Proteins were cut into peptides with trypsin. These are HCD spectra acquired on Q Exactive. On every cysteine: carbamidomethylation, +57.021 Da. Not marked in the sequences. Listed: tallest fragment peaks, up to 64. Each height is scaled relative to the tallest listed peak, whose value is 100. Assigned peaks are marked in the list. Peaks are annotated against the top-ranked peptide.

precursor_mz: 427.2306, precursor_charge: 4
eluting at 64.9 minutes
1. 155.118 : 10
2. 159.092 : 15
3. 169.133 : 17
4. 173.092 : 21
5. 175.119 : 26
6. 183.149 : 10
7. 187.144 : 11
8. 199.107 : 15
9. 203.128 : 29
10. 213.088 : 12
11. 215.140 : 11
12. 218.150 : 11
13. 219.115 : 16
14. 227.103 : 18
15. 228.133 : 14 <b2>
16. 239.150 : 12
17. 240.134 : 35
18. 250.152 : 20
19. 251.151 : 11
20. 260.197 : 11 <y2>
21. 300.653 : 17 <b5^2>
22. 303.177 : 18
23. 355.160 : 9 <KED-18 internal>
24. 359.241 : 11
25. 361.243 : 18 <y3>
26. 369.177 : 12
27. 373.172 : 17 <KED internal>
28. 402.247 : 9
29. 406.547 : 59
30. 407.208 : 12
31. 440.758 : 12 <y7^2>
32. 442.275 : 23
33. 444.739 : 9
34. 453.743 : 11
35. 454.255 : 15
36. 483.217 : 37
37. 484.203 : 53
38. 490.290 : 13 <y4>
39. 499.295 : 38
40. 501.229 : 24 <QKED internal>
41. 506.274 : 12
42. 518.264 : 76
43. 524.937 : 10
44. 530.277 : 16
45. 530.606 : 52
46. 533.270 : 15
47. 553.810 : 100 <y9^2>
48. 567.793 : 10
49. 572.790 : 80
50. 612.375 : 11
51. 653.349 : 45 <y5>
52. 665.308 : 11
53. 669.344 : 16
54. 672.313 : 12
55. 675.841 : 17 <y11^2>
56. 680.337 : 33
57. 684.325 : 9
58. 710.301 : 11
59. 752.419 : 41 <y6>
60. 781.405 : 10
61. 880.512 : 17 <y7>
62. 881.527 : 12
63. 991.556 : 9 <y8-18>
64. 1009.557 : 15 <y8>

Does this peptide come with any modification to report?
No, there is none to report.

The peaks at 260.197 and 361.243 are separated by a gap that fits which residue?
The gap comes to 101.046. The residue that fits is threonine (T), residue mass 101.048.

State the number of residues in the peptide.
A total of 14 residues.

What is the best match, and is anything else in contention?
VQKEDPEKVYETLK (very strong, 99%)

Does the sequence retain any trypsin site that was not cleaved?
Total missed: 2 (after K3 and K8).

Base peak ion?
What appears at m/z 553.810 is y9^2, namely the last 9 residues (PEKVYETLK), charge 2+.

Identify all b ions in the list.
b2 and b5.

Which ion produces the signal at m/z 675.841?
m/z 675.841: y11^2, the last 11 residues (EDPEKVYETLK), charge 2+.